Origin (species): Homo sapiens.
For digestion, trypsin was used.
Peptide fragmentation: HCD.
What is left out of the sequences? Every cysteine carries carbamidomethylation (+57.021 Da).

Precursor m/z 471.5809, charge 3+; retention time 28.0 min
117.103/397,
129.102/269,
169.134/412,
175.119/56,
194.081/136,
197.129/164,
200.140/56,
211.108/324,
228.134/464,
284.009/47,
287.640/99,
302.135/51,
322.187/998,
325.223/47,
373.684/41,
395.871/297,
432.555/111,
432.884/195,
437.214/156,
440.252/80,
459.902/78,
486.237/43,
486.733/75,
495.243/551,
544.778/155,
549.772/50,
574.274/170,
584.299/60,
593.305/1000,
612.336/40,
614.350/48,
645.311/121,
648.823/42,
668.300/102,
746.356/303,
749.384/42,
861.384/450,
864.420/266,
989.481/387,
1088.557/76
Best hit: VQPVKDTAHDFR
Estimated probability: 0.99
Formula: C62H97N19O19
Theoretical neutral mass: 1411.7208 Da
Backbone bonds with an ion: 10 of 11
Protein match: E3 ubiquitin-protein ligase TRIM35 (TRIM35, Q9UPQ4)
Taxon: Homo sapiens
Peak annotations: 175.119 -> y1 | 322.187 -> y2 | 437.214 -> y3 | 574.274 -> y4 | 287.640 -> y4 2+ | 645.311 -> y5 | 746.356 -> y6 | 373.684 -> y6 2+ | 861.384 -> y7 | 989.481 -> y8 | 495.243 -> y8 2+ | 1088.557 -> y9 | 544.778 -> y9 2+ | 593.305 -> y10 2+ | 395.871 -> y10 3+ | 228.134 -> b2 | 486.237 -> y8-H2O 2+ | 486.733 -> y8-NH3 2+ | 584.299 -> y10-H2O 2+ | 648.823 -> y11-NH3 2+ | 211.108 -> b2-NH3 | 200.140 -> a2 | 169.134 -> internal PV-CO | 197.129 -> internal PV | 325.223 -> internal PVK | 440.252 -> internal PVKD | 612.336 -> internal PVKDTA